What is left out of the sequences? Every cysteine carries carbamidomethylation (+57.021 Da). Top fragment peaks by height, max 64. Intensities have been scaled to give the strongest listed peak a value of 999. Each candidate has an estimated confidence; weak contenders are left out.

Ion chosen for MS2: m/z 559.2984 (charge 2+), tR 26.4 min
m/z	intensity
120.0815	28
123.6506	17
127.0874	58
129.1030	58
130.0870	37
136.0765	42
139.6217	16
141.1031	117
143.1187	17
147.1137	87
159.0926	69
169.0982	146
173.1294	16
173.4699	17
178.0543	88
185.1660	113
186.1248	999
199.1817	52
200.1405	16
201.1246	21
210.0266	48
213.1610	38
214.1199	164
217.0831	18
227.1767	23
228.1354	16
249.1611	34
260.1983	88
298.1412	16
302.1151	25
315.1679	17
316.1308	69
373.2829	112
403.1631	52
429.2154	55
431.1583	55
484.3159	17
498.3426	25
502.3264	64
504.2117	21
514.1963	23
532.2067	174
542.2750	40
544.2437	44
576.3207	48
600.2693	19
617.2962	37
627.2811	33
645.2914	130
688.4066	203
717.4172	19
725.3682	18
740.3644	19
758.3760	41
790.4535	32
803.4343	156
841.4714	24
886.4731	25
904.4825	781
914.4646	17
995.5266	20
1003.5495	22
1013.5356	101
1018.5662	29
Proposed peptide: NVTDWELLK (prob. 99%)
Molecular formula: C51H80N12O16
Explained intensity: 70%
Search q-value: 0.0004
Organism: Kuenenia stuttgartiensis
Precursor neutral mass: 1116.582 Da
Residues the ladder does not order: none
Ion assignments:
186.1248,a2+
904.4825,y7+
688.4066,y5+
532.2067,TDWE internal
214.1199,b2+
803.4343,y6+
373.2829,y3+
260.1983,y2+
147.1137,y1+
159.0926,imm W
316.1308,WE internal
502.3264,y4+
129.1030,y1-H2O+
431.1583,DWE internal
429.2154,WEL internal
199.1817,LL-CO internal
403.1631,TDW internal
544.2437,DWEL internal
130.0870,y1-NH3+
302.1151,DW internal
886.4731,y7-H2O+
227.1767,LL internal
1003.5495,y8+
201.1246,VT internal
217.0831,TD internal
315.1679,b3+
484.3159,y4-H2O+
298.1412,b3-NH3+
173.1294,VT-CO internal

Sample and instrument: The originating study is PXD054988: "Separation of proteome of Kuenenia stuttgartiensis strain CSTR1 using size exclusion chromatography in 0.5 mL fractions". The sample comes from Candidatus Kuenenia stuttgartensis. Recorded for this sample: run type: fraction series; strain: CSTR1; material: cell extract; extract: size exclusion fraction F18 (0.5 mL); fraction: F18. The sample was digested using trypsin. Setup: Orbitrap Fusion, HCD.